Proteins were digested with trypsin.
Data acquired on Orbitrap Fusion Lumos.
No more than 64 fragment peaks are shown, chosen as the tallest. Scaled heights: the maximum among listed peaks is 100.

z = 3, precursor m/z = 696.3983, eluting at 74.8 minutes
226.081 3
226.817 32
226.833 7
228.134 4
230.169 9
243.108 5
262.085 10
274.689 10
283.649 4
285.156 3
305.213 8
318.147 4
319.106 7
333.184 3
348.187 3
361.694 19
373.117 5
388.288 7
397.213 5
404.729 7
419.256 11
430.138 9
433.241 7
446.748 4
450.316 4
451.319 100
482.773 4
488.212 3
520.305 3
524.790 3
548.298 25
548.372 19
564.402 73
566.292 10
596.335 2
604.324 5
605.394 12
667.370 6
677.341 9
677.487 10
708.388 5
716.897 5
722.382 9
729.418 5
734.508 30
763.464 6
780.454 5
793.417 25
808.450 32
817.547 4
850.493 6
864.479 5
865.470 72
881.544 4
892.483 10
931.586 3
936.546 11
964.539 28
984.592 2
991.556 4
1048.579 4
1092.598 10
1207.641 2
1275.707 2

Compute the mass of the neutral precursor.
The m/z less the proton mass (1.00728), all multiplied by 3, is 2086.173 Da.

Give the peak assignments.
{"451.319": "y1 +K[+304.2071]", "564.402": "y2 +I", "677.487": "y3 +L", "734.508": "y4 +G", "881.544": "y5 +M[+15.9949]", "419.256": "b1 +[+304.2071]-N", "548.298": "b2 +E", "808.450": "b4 +FL", "865.470": "b5 +G", "964.539": "b6 +V", "1092.598": "b7 +Q", "817.547": "y5-CH4SO", "931.586": "y6-CH4SO", "520.305": "a2", "667.370": "a3", "780.454": "a4", "936.546": "a6", "228.134": "internal-VQ", "243.108": "internal-QN", "262.085": "internal-NM[+15.9949]", "285.156": "internal-GVQ", "318.147": "internal-M[+15.9949]GL", "319.106": "internal-NM[+15.9949]G", "305.213": "cleaved tag"}

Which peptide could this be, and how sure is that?
[+304.2071]-NEFLGVQNM[+15.9949]GLIK[+304.2071] [99%]
Apparently also in the isolation window: [+304.2071]-NM[+15.9949]VGAVVGVQPFGGEGLSGTGPK[+304.2071] (4+), giving y2 548.372, b2 566.292, y3 605.394, b4 722.382, y5 763.464, b5 793.417, y6 850.493, b6 892.483, b7 991.556, b8 1048.579, b10 1275.707